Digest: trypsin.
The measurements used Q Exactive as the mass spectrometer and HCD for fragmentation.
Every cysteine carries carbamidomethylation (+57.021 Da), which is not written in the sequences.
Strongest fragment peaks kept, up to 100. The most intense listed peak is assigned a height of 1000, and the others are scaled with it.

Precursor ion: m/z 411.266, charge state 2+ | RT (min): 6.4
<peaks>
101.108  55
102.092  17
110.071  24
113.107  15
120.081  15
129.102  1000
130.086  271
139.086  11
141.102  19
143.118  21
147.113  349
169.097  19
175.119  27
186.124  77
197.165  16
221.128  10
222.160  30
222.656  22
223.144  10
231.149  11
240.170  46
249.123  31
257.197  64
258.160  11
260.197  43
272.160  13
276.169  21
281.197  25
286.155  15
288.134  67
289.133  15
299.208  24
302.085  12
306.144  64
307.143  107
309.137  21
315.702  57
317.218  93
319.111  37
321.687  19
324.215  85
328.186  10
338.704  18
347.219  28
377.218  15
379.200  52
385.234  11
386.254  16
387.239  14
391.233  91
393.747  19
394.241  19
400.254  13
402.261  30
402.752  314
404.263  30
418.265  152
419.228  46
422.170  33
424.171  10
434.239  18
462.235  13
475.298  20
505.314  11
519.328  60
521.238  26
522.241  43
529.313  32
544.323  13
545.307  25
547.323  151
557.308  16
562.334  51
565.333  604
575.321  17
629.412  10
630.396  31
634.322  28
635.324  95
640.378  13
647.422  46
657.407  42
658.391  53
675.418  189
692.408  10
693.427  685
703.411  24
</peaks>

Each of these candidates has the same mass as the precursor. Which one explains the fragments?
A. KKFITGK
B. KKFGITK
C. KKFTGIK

C, KKFTGIK. Tally of matched b and y ions: 8 for A, 9 for B and 12 for C.

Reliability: 99%
Peak labels: 101.108 -> a1, 120.081 -> imm. F, 129.102 -> y1-H2O, 130.086 -> y1-NH3, 147.113 -> y1, 221.128 -> int FT-CO, 240.170 -> b2-NH3, 249.123 -> int FT, 257.197 -> b2, 260.197 -> y2, 272.160 -> int TGI, 276.169 -> int KF, 288.134 -> int FTG-H2O, 299.208 -> y3-H2O, 306.144 -> int FTG, 317.218 -> y3, 338.704 -> y6-NH3++, 347.219 -> y6++, 377.218 -> int KFT, 386.254 -> b3-H2O, 387.239 -> b3-NH3, 400.254 -> y4-H2O, 402.261 -> precursor-H2O++, 402.752 -> precursor-NH3++, 404.263 -> b3, 418.265 -> y4, 419.228 -> int FTGI, 434.239 -> int KFTG, 505.314 -> b4, 544.323 -> b5-H2O, 545.307 -> b5-NH3, 547.323 -> y5-H2O, 562.334 -> b5, 565.333 -> y5, 647.422 -> a6, 657.407 -> b6-H2O, 658.391 -> b6-NH3, 675.418 -> b6, 693.427 -> y6